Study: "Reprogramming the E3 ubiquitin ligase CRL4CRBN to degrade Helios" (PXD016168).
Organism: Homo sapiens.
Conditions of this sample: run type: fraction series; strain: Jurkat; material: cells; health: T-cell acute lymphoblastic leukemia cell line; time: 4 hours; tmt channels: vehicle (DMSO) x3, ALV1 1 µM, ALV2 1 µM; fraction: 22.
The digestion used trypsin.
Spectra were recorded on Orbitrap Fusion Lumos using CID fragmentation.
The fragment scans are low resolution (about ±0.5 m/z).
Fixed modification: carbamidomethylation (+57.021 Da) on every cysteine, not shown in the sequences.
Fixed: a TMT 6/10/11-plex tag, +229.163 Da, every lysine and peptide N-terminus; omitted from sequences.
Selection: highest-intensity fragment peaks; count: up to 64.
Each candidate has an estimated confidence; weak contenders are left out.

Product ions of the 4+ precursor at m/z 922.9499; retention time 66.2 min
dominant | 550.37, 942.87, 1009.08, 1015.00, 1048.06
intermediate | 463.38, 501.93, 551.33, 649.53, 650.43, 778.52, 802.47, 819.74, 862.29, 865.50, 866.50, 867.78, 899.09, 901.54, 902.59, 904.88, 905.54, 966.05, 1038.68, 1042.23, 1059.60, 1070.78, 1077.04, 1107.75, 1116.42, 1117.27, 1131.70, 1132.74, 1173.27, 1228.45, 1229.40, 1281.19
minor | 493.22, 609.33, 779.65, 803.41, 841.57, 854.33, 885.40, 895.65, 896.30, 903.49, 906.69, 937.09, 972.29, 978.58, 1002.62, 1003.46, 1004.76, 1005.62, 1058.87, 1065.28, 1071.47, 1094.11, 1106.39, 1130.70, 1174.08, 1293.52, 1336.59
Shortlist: {"LNSEEVTQSQLDSCTSHDGHQQLSEVSSK": "99%"}
Mods: only the fixed ones; Molecular formula: C145[13C]8H248N42[15N]2O59S; Calculated mass: 3687.7688 Da; Error: +0.5 ppm; Matched intensity: 31%; Backbone bonds with an ion: 11 of 28; From protein: Trimethylguanosine synthase (TGS1, Q96RS0); Position in protein: 326-354; Precursor neutral mass: 3687.770 Da
Identified fragments: y2 (463.38), y3 (550.37), y3 M+1 (551.33), y4 (649.53), y5 (778.52), b5 (802.47), y6 (865.50), y6 M+1 (866.50), b6 (901.54), b6 M+1 (902.59), y7 (978.58), b7 (1002.62), y16++ (1015.00), y28+++ or y18++ (1116.42), b8 (1130.70)